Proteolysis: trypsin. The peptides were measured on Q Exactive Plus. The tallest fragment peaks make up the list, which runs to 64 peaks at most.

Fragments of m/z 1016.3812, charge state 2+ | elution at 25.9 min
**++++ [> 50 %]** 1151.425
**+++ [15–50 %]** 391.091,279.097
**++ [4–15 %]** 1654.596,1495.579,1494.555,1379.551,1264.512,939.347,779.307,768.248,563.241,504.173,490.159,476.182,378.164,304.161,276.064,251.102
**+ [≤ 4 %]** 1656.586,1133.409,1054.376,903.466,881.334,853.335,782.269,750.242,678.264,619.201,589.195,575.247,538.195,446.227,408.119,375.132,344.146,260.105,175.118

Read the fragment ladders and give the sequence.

For precursor m/z 1016.3812 and charge 2+: neutral mass 2030.748 Da.

y ladder, read from the C-terminal end, beginning with water plus a proton (19.018):
y1 175.118: +156.100 = R
y2 304.161: +129.043 = E
y? 563.241: +259.080 = a gap consistent with C(+57.02) + V, or M + Q
y? 678.264: +115.023 = D
y? 779.307: +101.043 = T
y? 939.347: +160.040 = C(+57.02)
y? 1054.376: +115.029 = D
y? 1151.425: +97.049 = P
y? 1264.512: +113.087 = L/I
y? 1379.551: +115.039 = D
y? 1654.596: +275.045 = a gap consistent with C(+57.02) + D
MH+ exceeds the last y ion by 377.16, corresponding to an unread stretch

b series, read from the N-terminus, beginning at a proton (1.007):
b2 279.097: +278.090 = a gap consistent with D + Y, or F + M, or M + M(+15.99)
b3 378.164: +99.067 = V
b4 538.195: +160.031 = C(+57.02)
b6 768.248: +230.053 = tentatively D + D
b7 881.334: +113.086 = L/I

Between the cleavages of b 538.195 and y 1379.551, by the precursor mass: 115.02 = D

Result: {278.090}VC[+57.0215]DDLPDC[+57.0215]TD{259.080}ER, incomplete where a mass is shown. Each L may be isoleucine.

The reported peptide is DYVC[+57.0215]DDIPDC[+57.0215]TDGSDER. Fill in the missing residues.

278.090: DY, 278.090 by calculation
259.080: GSD, 259.080 by calculation
The whole peptide comes to 2030.747 Da, against 2030.748 measured.

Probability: 99%
Identified fragments: 1151.43: y10, 391.09: internal-C[+57.0215]DD, 279.10: b2, 304.16: y2, 563.24: y5, 251.10: a2, 490.16: internal-VC[+57.0215]DD, 939.35: y8, 768.25: b6, 378.16: b3, 1264.51: y11, 1654.60: y14, 1494.56: y13, 779.31: y7, 276.06: internal-C[+57.0215]D, 1379.55: y12, 504.17: internal-C[+57.0215]DDI, 538.20: b4, 678.26: y6, 260.11: internal-VC[+57.0215], 881.33: b7, 1054.38: y9, 1133.41: y10-18, 375.13: internal-VC[+57.0215]D, 750.24: b6-18, 175.12: y1, 853.34: a7, 344.15: internal-DDI, 589.20: internal-PDC[+57.0215]TD